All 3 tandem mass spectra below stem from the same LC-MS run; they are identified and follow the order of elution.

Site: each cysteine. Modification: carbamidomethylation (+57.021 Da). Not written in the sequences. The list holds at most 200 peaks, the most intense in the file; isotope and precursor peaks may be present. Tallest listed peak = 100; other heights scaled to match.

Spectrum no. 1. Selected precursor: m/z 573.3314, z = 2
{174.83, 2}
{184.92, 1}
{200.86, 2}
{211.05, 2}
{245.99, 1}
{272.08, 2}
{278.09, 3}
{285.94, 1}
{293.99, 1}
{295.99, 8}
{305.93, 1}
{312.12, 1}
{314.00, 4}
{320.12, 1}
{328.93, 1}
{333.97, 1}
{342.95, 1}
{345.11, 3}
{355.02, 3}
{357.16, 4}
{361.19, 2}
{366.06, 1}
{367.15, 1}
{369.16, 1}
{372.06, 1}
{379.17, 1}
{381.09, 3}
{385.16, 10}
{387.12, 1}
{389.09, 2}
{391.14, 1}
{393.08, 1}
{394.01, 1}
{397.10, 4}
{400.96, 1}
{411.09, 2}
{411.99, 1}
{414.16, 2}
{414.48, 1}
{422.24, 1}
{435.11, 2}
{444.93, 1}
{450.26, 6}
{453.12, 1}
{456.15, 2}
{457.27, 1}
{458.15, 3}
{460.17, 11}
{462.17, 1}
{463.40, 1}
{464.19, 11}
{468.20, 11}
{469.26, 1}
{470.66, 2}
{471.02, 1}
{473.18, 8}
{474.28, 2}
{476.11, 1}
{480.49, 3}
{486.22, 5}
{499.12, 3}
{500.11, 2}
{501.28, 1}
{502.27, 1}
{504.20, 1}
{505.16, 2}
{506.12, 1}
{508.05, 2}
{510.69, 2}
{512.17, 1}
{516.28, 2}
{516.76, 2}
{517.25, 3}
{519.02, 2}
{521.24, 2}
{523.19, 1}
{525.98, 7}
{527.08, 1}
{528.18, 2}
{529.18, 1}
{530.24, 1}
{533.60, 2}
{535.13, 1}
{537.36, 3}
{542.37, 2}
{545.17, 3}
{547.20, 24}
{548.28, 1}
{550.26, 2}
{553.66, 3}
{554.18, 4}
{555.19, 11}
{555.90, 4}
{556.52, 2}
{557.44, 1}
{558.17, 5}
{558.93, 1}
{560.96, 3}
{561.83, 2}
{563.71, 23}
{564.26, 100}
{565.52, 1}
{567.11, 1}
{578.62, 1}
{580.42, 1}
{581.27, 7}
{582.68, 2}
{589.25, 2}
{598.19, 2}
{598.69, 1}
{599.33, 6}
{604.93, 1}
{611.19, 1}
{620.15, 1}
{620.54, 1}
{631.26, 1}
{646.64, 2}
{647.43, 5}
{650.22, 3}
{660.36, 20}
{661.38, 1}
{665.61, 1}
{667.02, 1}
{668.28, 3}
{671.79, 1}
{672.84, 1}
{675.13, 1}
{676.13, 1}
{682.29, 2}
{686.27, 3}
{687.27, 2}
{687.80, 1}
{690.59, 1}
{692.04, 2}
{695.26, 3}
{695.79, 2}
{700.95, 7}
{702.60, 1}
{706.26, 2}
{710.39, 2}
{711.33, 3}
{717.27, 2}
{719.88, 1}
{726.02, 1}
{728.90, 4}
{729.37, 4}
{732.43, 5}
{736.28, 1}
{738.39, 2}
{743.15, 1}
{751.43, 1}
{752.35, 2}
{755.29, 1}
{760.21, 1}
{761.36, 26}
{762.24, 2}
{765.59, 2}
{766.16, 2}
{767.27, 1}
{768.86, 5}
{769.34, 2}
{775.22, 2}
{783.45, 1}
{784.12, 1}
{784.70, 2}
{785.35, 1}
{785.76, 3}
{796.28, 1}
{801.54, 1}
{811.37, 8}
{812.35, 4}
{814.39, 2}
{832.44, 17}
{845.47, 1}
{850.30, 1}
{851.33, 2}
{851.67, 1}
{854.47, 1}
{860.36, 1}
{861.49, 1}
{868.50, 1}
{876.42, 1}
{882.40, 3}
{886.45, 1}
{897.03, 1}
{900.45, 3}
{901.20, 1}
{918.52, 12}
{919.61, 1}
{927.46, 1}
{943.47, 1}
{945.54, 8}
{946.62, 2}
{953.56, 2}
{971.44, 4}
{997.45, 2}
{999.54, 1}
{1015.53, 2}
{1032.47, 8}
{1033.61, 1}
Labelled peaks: 345.11 -> y3, 357.16 -> a4, 385.16 -> b4, 460.17 -> y4, 464.19 -> y9-H2O 2+, 468.20 -> b5-H2O, 469.26 -> b5-H2O 13C, 473.18 -> y9 2+, 486.22 -> b5, 547.20 -> y5, 548.28 -> y5 13C, 564.26 -> parent-H2O 2+, 581.27 -> b6-H2O, 599.33 -> b6, 660.36 -> y6, 661.38 -> y6 13C, 668.28 -> b7-H2O, 686.27 -> b7, 761.36 -> y7, 762.24 -> y7 13C, 832.44 -> y8, 882.40 -> b9-H2O, 900.45 -> b9, 945.54 -> y9, 946.62 -> y9 13C, 953.56 -> b10-H2O, 971.44 -> b10, 1032.47 -> y10, 1033.61 -> y10 13C
Peptide call: LSLATLSDVAR [secure]
Modifications: none; Observed mass: 1144.648 Da; Stretches of unproven order: none

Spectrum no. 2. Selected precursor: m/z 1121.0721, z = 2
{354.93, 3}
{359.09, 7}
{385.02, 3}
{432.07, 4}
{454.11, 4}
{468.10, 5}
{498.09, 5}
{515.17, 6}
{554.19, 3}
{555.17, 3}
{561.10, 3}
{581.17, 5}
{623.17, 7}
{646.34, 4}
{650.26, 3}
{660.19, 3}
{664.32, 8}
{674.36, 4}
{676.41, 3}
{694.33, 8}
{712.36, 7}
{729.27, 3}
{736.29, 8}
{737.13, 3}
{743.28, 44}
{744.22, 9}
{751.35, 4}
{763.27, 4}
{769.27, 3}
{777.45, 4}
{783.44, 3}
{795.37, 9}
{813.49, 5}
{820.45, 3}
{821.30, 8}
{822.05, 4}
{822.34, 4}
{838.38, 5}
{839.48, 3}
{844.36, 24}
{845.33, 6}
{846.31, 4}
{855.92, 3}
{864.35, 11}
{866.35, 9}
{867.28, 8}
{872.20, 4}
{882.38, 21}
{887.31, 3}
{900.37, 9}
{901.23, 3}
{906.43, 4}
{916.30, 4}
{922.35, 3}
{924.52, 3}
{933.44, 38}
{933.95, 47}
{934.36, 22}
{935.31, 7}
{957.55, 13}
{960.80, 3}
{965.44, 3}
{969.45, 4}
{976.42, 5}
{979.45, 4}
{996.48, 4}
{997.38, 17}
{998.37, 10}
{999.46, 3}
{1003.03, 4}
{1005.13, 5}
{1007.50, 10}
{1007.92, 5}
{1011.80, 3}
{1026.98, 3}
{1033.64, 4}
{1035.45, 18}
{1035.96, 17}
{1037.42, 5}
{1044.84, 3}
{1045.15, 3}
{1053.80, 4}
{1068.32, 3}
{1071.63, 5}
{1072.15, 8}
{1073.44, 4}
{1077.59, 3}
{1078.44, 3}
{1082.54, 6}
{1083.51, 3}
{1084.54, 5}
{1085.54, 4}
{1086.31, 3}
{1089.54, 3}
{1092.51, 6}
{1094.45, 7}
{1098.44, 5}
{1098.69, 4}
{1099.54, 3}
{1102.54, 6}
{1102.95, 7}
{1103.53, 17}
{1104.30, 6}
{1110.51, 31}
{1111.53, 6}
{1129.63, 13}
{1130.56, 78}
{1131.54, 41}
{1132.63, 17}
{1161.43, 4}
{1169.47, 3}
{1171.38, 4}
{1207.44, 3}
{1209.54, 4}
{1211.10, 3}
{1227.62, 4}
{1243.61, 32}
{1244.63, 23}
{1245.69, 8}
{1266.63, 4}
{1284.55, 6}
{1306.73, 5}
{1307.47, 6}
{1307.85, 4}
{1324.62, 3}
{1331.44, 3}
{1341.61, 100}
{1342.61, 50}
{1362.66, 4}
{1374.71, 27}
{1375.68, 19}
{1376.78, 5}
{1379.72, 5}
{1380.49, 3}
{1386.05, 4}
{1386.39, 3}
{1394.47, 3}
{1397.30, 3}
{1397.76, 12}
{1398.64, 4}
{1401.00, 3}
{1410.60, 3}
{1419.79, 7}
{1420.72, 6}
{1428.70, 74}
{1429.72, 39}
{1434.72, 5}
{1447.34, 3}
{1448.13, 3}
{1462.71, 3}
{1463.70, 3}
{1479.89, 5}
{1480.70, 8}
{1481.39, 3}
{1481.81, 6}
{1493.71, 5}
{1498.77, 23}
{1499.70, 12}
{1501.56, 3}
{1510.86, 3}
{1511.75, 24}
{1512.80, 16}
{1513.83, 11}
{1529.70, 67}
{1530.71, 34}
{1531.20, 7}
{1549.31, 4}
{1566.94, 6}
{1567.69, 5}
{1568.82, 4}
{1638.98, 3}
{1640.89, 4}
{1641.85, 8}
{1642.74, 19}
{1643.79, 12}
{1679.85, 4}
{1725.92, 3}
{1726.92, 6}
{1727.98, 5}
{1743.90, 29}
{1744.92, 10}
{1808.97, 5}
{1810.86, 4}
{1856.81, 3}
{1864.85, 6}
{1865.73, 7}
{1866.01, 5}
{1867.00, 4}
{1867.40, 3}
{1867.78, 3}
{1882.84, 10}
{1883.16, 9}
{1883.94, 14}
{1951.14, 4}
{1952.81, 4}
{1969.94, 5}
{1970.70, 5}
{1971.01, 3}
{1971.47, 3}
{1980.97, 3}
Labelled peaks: 359.09 -> y3, 515.17 -> y5, 646.34 -> y6, 694.33 -> b7-H2O, 712.36 -> b7, 743.28 -> y7, 744.22 -> y7 13C, 795.37 -> b8-H2O, 813.49 -> b8, 844.36 -> y8, 845.33 -> y8 13C, 882.38 -> b9-H2O, 900.37 -> b9, 901.23 -> b9 13C, 957.55 -> y9, 979.45 -> b10-H2O, 1129.63 -> y11, 1266.63 -> b13-H2O, 1284.55 -> b13, 1324.62 -> y13-NH3, 1341.61 -> y13, 1342.61 -> y13 13C, 1379.72 -> b14-H2O, 1397.76 -> b14, 1398.64 -> b14 13C, 1410.60 -> y14-H2O, 1428.70 -> y14, 1429.72 -> y14 13C, 1480.70 -> b15-H2O, 1498.77 -> b15, 1499.70 -> b15 13C, 1511.75 -> y15-H2O, 1512.80 -> y15-H2O 13C, 1529.70 -> y15, 1530.71 -> y15 13C, 1642.74 -> y16, 1643.79 -> y16 13C, 1725.92 -> y17-H2O, 1743.90 -> y17, 1744.92 -> y17 13C, 1882.84 -> b19
Peptide call: VGDLITLTSPDGDITPMGVSPR [secure]
Modifications: none; Observed mass: 2240.130 Da; Stretches of unproven order: V1-I5, P10-D11, G12-D13, G18-V19, S20-R22

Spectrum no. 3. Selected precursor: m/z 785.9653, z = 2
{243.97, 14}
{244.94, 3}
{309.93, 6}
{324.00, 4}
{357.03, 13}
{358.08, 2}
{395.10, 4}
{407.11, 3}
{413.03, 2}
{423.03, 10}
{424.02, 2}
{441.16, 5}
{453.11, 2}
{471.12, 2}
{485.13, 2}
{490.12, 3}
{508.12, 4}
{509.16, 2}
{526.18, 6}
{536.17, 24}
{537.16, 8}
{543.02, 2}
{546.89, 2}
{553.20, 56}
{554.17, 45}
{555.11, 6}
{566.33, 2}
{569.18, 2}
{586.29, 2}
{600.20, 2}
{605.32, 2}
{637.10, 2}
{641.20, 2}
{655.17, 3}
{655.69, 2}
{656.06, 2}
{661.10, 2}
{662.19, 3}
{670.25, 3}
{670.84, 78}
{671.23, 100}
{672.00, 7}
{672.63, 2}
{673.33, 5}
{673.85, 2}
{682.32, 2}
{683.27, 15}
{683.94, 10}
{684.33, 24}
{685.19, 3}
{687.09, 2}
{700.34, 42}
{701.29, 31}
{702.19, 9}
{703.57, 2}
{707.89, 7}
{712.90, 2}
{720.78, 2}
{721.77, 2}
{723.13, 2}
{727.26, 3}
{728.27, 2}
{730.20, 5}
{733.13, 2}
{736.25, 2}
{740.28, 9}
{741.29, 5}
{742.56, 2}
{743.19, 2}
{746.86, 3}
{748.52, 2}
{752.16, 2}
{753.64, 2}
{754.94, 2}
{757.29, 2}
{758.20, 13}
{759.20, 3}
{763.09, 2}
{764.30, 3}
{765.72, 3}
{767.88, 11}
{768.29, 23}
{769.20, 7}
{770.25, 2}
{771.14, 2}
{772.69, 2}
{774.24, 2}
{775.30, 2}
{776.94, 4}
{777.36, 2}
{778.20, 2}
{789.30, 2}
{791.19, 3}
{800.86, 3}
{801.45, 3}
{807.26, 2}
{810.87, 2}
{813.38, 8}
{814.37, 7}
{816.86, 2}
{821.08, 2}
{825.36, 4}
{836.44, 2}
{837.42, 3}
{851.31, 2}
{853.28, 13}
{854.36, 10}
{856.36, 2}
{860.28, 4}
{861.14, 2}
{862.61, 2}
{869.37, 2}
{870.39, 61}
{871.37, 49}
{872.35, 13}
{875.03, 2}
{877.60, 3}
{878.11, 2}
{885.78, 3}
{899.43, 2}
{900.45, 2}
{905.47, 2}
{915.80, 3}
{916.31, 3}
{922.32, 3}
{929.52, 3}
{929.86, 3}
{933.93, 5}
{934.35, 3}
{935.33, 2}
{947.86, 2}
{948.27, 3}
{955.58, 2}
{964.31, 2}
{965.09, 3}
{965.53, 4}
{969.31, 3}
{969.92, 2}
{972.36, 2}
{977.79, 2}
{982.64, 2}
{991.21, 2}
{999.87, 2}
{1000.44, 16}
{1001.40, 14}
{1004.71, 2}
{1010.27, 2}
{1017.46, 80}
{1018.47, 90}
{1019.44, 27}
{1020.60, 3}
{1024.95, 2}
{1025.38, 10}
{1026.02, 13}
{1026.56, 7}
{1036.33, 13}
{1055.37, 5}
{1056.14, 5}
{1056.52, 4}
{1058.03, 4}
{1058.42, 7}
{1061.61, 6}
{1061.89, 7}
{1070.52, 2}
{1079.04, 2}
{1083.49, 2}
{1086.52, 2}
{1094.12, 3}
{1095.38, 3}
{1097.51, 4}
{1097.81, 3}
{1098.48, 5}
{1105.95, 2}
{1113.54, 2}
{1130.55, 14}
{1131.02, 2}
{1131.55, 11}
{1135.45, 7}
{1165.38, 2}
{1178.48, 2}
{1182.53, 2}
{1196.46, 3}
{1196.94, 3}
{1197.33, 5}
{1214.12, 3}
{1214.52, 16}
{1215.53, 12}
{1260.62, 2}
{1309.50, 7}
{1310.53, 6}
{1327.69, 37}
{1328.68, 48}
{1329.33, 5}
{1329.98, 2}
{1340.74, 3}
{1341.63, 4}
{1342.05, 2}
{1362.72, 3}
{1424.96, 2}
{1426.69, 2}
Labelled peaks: 243.97 -> y2, 309.93 -> b3-H2O, 357.03 -> y3, 358.08 -> y3 13C, 423.03 -> b4-H2O, 424.02 -> b4-H2O 13C, 441.16 -> b4, 526.18 -> a5, 536.17 -> b5-H2O or y5-NH3, 553.20 -> y5, 671.23 -> y12 2+, 673.33 -> a6, 683.27 -> b6-H2O or y6-NH3, 700.34 -> y6, 740.28 -> b7-H2O, 741.29 -> b7-H2O 13C, 758.20 -> b7, 759.20 -> b7 13C, 813.38 -> y7, 853.28 -> b8-H2O or y8-NH3, 870.39 -> y8, 1000.44 -> b9-H2O or y9-NH3, 1017.46 -> y9, 1018.47 -> b9, 1019.44 -> b9 13C, 1097.51 -> b10-H2O, 1130.55 -> y10, 1214.52 -> b11, 1215.53 -> b11 13C, 1327.69 -> b12, 1340.74 -> y12
Peptide call: ETPLIFGLFPVLPK [secure]
Modifications: none; Observed mass: 1569.916 Da; Stretches of unproven order: E1-T2, P3-L4, P10-V11, P13-K14

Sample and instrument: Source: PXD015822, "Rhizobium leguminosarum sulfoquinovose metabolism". Sample from Rhizobium cf. leguminosarum. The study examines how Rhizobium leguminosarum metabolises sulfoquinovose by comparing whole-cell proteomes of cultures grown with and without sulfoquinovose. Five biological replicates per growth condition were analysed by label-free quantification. The sample: material: whole cell lysate; treatment: sulfoquinovose. Digestion protease: trypsin. Recorded with CID fragmentation (instrument: LTQ Orbitrap Elite). Low-resolution MS/MS; allow 0.5 m/z on fragment masses.